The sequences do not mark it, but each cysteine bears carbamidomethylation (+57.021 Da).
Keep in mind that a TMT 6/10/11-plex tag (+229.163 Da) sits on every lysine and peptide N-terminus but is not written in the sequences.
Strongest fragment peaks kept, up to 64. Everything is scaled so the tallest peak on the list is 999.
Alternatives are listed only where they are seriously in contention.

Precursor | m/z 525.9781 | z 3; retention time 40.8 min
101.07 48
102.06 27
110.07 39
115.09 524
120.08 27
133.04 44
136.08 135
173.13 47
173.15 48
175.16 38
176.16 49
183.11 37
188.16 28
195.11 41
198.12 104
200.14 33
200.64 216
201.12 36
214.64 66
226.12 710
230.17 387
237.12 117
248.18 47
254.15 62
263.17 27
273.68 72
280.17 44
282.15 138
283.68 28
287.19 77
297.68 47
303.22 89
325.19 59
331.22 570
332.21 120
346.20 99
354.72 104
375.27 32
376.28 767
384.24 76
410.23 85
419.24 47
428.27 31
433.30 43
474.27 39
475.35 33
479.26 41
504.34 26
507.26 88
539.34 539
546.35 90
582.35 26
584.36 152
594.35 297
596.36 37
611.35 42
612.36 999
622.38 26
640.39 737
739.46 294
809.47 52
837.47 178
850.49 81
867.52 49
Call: TPPSPQVTYK (confidence 99%)
Chemical formula: C67[13C]8H120N14[15N]2O20
Monoisotopic mass: 1574.9074 Da
Share of listed intensity explained: 72%
Backbone bonds with an ion: 8 of 9
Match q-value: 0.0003
Protein: Calnexin (CANX, A0A669E4A1)
Protein's organism: Oreochromis niloticus
Observed mass: 1574.912 Da
Stretches of unproven order: P3-S4
Fragment ions:
y1: 376.28
y2: 539.34
y3: 640.39
y4: 739.46
y5: 867.52
b1: 331.22
b2: 428.27
b4: 612.36
b6: 837.47
y3-18: 622.38
y5-17: 850.49
y6-17(2+): 474.27
b4-18: 594.35
a1: 303.22
a4: 584.36
a6: 809.47
int. VT-28: 173.13
int. VT-18: 183.11
int. PP: 195.11
int. PQ-28: 198.12
int. VT: 201.12
int. PQ: 226.12
int. PPS: 282.15
int. PQV: 325.19
int. PPSPQ: 507.26
imm Q: 101.07
imm Y: 136.08
cleaved tag: 230.17

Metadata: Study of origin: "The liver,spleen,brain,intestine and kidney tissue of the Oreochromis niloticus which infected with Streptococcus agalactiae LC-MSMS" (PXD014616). Organism of origin: Oreochromis niloticus niloticus. Sample details: fraction: 5. Proteins were subjected to digestion with trypsin. MS/MS on Q Exactive, fragmentation by HCD.